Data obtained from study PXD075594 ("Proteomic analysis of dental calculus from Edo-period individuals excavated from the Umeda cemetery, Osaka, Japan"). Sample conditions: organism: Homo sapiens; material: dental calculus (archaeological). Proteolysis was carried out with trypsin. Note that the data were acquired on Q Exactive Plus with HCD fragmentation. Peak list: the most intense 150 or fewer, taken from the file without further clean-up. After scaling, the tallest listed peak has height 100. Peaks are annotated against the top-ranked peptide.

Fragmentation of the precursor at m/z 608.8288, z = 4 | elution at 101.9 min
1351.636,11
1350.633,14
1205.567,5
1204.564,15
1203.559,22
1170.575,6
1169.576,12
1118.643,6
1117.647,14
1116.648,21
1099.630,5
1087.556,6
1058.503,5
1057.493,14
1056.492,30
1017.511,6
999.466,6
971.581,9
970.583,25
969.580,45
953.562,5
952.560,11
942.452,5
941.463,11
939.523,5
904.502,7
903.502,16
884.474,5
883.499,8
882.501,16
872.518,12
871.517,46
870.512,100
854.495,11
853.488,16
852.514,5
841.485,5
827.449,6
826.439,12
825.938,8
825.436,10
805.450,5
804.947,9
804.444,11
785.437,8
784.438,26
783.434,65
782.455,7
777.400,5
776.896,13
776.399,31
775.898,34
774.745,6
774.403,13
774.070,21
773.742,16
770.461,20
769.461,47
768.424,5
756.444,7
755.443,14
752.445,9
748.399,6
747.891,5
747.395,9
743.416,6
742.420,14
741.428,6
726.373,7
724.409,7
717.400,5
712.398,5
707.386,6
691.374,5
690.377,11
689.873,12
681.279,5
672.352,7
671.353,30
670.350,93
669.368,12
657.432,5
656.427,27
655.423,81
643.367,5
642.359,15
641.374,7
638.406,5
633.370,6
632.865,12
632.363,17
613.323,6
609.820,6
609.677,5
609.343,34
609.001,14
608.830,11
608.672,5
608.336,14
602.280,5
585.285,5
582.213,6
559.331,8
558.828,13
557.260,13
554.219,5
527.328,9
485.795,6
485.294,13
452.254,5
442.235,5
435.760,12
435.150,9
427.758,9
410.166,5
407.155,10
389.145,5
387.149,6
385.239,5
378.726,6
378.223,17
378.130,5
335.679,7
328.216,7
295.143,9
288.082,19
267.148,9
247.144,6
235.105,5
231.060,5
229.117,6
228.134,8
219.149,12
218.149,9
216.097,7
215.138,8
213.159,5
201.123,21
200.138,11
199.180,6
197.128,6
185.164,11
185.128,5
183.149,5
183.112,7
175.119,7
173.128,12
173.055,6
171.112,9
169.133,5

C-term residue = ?
K, that is, lysine.

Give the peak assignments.
218.149 y2, 655.423 y6, 328.216 y6^2, 219.149 y6^3, 769.461 y7, 385.239 y7^2, 870.512 y8, 435.760 y8^2, 969.580 y9, 485.294 y9^2, 1116.648 y10, 558.828 y10^2, 632.363 y11^2, 689.873 y12^2, 747.395 y13^2, 775.898 y14^2, 825.436 y15^2, 773.742 y21^3, 171.112 b2, 442.235 b4, 670.350 b6, 335.679 b6^2, 783.434 b7, 882.501 b8, 939.523 b9, 1169.576 b11, 200.138 y2-H2O, 201.123 y2-NH3, 752.445 y7-NH3, 853.488 y8-NH3, 952.560 y9-NH3, 1099.630 y10-NH3, 642.359 a6, 755.443 a7, 608.830 precursor^4, 173.055 internal GD, 185.128 internal LA, 185.164 internal IV-CO, 213.159 internal IV, 216.097 internal TN, 229.117 internal VQ[Deamidated], 231.060 internal DD, 247.144 internal FV, 267.148 internal FF-CO, 288.082 internal GDD, 295.143 internal FF, 378.130 internal DDF, 387.149 internal VGDD, 435.150 internal GDDF, 485.795 y9^2 iso1, 559.331 y10^2 iso1, 632.865 y11^2 iso1, 633.370 y11^2 iso2, 643.367 a6 iso1, 656.427 y6 iso1, 657.432 y6 iso2, 671.353 b6 iso1, 672.352 b6 iso2, 690.377 y12^2 iso1, 747.891 y13^2 iso1, 748.399 y13^2 iso2, 756.444 a7 iso1, 770.461 y7 iso1, 774.070 y21^3 iso1, 774.403 y21^3 iso2, 774.745 y21^3 iso3, 776.399 y14^2 iso1, 776.896 y14^2 iso2, 777.400 y14^2 iso3, 784.438 b7 iso1, 785.437 b7 iso2, 825.938 y15^2 iso1, 826.439 y15^2 iso2, 854.495 y8-NH3 iso1, 871.517 y8 iso1, 872.518 y8 iso2, 883.499 b8 iso1, 953.562 y9-NH3 iso1, 970.583 y9 iso1, 971.581 y9 iso2, 1117.647 y10 iso1, 1118.643 y10 iso2, 1170.575 b11 iso1

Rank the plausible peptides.
IGDRVQ[Deamidated]IVGDDFFVTNPARLAK (very likely)